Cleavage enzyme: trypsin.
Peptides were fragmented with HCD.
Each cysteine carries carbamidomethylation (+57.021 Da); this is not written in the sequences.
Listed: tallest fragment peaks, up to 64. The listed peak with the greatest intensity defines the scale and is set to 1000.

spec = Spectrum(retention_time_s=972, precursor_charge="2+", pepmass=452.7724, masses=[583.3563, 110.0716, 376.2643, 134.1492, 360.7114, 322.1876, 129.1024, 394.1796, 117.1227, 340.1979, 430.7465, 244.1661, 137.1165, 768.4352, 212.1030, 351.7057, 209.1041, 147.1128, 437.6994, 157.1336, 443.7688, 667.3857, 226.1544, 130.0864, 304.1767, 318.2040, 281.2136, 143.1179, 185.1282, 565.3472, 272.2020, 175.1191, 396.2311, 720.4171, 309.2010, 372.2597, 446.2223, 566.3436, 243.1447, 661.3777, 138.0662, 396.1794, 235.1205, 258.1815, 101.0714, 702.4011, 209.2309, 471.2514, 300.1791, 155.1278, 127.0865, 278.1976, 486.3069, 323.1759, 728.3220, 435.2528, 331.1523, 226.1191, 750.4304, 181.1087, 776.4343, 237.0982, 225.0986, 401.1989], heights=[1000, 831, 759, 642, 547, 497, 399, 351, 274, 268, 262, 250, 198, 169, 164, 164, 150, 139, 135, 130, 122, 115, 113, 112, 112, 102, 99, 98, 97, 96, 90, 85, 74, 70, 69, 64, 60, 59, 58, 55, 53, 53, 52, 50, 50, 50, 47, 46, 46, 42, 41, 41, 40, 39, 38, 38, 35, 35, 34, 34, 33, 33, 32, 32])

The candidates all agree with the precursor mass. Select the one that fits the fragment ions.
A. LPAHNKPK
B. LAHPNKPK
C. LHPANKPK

Candidate B: LAHPNKPK. Match counts for b and y ions: 6 for A, 11 for B and 6 for C.

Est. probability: 0.99
Ions assigned: 110.0716 = H immonium | 129.1024 = y1-H2O | 130.0864 = y1-NH3 | 147.1128 = y1 | 157.1336 = a2 | 181.1087 = internal-AH-CO | 185.1282 = b2 | 209.1041 = internal-AH | 212.1030 = internal-PN | 226.1544 = y2-H2O | 235.1205 = internal-HP | 243.1447 = internal-NK | 244.1661 = y2 | 304.1767 = b3-H2O | 322.1876 = b3 | 340.1979 = internal-PNK | 360.7114 = y6++ | 372.2597 = y3 | 396.2311 = y7++ | 443.7688 = prec-H2O++ | 486.3069 = y4 | 583.3563 = y5 | 661.3777 = b6 | 720.4171 = y6